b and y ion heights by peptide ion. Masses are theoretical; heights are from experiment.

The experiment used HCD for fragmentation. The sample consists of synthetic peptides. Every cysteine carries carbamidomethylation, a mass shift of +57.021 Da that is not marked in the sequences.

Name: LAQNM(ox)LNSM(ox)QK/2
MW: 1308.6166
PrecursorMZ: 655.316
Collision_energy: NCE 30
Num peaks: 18
147.113 31 y1
185.128 65 b2
275.171 23 y2
313.187 29 b3
422.207 28 y3
427.230 22 b4
442.204 14 y7++
499.226 10 y8++
509.239 81 y4
563.255 46 y9++
574.265 17 b5
598.774 32 y10++
623.282 100 y5
736.366 69 y6
801.392 10 b7
883.401 46 y7
997.444 84 y8
1125.503 18 y9

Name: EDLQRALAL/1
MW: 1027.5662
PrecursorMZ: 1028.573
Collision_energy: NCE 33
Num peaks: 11
245.077 5 b2
358.161 4 b3
486.219 3 b4
543.361 6 y5
642.321 18 b5
671.420 11 y6
713.358 3 b6
784.504 100 y7
826.442 7 b7
897.479 12 b8
899.531 14 y8

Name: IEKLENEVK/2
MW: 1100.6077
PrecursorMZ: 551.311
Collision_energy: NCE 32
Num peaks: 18
147.113 41 y1
243.134 55 b2
246.181 46 y2
371.229 12 b3
375.224 4 y3
428.724 4 b7++
430.248 100 y7++
484.313 14 b4
489.267 24 y4
494.769 39 y8++
613.356 4 b5
618.309 45 y5
727.398 2 b6
731.393 88 y6
856.441 11 b7
859.488 84 y7
955.509 4 b8
988.531 31 y8

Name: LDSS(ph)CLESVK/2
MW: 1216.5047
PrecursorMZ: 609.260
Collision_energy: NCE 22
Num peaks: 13
147.113 45 y1
229.118 100 b2
246.181 21 y2
316.150 21 b3
333.213 59 y3
462.256 34 y4
495.204 47 y8++
552.718 17 y9++
735.371 18 y6
756.263 15 b6
902.369 18 y7
989.401 84 y8
1104.428 62 y9

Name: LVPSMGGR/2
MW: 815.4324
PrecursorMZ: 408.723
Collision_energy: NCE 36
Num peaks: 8
175.119 14 y1
213.160 5 b2
254.121 1 y5++
289.162 15 y3
302.647 13 y6++
420.202 34 y4
507.234 100 y5
604.287 66 y6